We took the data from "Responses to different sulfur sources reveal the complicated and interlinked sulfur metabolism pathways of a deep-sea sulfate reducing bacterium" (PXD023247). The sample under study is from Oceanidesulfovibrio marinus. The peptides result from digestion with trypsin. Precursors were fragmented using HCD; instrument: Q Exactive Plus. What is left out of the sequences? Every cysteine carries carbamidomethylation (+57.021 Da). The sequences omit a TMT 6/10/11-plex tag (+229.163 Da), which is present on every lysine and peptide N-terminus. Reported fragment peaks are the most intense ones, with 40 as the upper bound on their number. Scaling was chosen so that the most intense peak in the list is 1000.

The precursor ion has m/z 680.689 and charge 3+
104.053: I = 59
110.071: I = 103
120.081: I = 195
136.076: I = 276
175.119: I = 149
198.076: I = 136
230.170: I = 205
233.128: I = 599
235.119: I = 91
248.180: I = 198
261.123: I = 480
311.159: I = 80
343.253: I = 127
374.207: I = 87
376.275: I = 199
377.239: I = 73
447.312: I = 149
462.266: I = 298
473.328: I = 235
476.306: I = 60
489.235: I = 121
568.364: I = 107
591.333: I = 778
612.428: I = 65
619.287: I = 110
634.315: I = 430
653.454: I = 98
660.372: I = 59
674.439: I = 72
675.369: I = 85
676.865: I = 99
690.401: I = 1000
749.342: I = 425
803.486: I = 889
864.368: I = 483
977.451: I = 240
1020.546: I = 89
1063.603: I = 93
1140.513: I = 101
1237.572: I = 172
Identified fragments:
m/z 120.08: F immonium
m/z 136.08: Y immonium
m/z 175.12: y1
m/z 230.17: intact tag
m/z 233.13: int. PY-CO
m/z 261.12: int. PY
m/z 374.21: int. LPY
m/z 377.24: b1
m/z 462.27: y4
m/z 476.31: b2
m/z 489.24: int. PYLD
m/z 591.33: b3
m/z 619.29: y11²⁺
m/z 634.32: y6
m/z 690.40: b4
m/z 749.34: y7
m/z 803.49: b5
m/z 864.37: y8
m/z 977.45: y9
m/z 1063.60: b7
m/z 1140.51: y10
m/z 1237.57: y11
ID: FVDVLPYLDN(deam)GDSLSR
Assignment confidence: very strong
Modified residues: deamidation on N10; Chemical formula: C89[13C]4H143N20[15N]O30; Backbone bonds with an ion: 12 of 15; Precursor neutral mass: 2039.045 Da